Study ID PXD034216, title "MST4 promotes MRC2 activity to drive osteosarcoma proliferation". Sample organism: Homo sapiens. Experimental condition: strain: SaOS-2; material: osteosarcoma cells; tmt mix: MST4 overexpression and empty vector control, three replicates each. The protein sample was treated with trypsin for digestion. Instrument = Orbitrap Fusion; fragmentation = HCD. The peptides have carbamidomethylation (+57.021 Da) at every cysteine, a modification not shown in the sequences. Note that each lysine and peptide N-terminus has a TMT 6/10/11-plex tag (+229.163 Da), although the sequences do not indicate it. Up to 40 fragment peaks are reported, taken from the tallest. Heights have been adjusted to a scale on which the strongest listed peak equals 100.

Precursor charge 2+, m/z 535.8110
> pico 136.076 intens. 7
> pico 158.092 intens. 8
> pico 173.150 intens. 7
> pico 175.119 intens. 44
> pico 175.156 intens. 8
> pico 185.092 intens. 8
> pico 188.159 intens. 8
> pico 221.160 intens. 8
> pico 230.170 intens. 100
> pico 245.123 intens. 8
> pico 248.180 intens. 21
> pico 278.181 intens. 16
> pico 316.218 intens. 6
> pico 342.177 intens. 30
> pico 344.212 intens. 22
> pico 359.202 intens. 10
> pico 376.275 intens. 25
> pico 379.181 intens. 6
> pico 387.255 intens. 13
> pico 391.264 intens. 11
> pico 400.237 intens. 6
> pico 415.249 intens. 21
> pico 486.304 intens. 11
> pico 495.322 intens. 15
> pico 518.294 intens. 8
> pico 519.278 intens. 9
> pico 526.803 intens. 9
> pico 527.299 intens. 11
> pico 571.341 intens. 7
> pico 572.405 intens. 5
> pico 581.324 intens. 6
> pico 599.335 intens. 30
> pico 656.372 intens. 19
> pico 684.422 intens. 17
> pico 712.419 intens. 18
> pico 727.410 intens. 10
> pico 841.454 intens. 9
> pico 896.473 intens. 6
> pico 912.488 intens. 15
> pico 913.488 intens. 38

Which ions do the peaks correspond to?
175.119 y1 +R, 359.202 y3 +PS, 656.372 y6 +PSL, 727.410 y7 +A, 344.212 b1 +N, 415.249 b2 +A, 599.335 b4 +PS, 712.419 b5 +L, 158.092 y1-NH3, 245.123 y2-NH3, 342.177 y3-NH3, 581.324 b4-H2O, 316.218 a1, 387.255 a2, 571.341 a4, 684.422 a5, 526.803 prec-H2O^2+, 527.299 prec-NH3^2+, 185.092 int PS, 230.170 tag ion

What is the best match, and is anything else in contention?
{"NAPSLPSR": "high"}

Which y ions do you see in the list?
y1, y3, y6 and y7.

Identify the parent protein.
PALM2-AKAP2 fusion protein (PALM2AKAP2, Q9Y2D5), residues 984 to 991.

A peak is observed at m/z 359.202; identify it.
The annotation at m/z 359.202 is y3, which stands for the last 3 residues (PSR), charge 1+.

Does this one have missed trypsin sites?
None present.